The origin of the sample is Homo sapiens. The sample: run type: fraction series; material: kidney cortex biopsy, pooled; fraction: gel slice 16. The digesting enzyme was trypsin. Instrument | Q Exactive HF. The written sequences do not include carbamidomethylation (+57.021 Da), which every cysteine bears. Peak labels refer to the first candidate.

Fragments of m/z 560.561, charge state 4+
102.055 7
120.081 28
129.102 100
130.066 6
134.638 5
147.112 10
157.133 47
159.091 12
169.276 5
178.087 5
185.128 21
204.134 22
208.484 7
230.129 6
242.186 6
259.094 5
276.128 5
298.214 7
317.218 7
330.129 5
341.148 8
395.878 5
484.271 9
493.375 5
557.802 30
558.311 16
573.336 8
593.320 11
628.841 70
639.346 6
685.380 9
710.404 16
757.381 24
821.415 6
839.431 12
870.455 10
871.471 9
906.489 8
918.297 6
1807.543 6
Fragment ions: 102.055 -> immonium E, 120.081 -> immonium F, 129.102 -> y1-H2O, 147.112 -> y1, 157.133 -> IA-CO internal, 159.091 -> immonium W, 185.128 -> IA internal, 204.134 -> y2, 242.186 -> b2, 298.214 -> LIA internal, 317.218 -> y3, 330.129 -> AEE internal, 395.878 -> y10+++, 484.271 -> y8++, 557.802 -> y9++, 573.336 -> y5, 593.320 -> y10++, 628.841 -> y11++, 685.380 -> y12++, 710.404 -> y6, 757.381 -> b6, 821.415 -> y7-H2O, 839.431 -> y7, 870.455 -> b7, 906.489 -> y16++
Plausible peptides:
- IKWAEELIAAFKEHQQLGK (99%)
Chemical formula: C104H163N27O28 | Monoisotopic mass: 2238.2161 Da | Intensity explained: 83% | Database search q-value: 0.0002 | Protein: Citramalyl-CoA lyase, mitochondrial (CLYBL, Q8N0X4) | Position in protein: 291-309 | Species: Homo sapiens